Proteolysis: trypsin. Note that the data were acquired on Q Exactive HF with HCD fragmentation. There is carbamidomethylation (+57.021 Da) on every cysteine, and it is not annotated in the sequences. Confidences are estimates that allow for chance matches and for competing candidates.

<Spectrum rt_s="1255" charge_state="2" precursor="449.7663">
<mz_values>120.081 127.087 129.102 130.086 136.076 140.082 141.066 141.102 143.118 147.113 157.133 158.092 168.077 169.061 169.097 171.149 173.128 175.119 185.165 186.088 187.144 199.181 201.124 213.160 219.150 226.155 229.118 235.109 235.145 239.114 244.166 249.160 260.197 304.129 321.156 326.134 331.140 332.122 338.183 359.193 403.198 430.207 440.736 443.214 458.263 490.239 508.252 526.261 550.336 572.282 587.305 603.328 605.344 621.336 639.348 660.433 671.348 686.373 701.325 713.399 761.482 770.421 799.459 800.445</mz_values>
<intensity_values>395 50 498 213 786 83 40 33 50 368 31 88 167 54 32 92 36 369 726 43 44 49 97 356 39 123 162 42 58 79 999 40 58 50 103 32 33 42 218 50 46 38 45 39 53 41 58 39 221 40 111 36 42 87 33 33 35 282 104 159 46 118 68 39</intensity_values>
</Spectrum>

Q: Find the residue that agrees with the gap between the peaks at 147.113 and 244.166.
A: The gap equals 97.053 and corresponds to proline (P), which has a residue mass of 97.053.

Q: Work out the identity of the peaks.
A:
mz,ion
147.113,y(1)
244.166,y(2)
359.193,y(3)
458.263,y(4)
587.305,y(5)
686.373,y(6)
799.459,y(7)
213.160,b(2)
129.102,y(1)-H2O
130.086,y(1)-NH3
226.155,y(2)-H2O
185.165,a(2)
443.214,internal VEVD

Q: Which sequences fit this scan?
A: VLVEVDPK
Match confidence: 0.99
Runners-up: n/a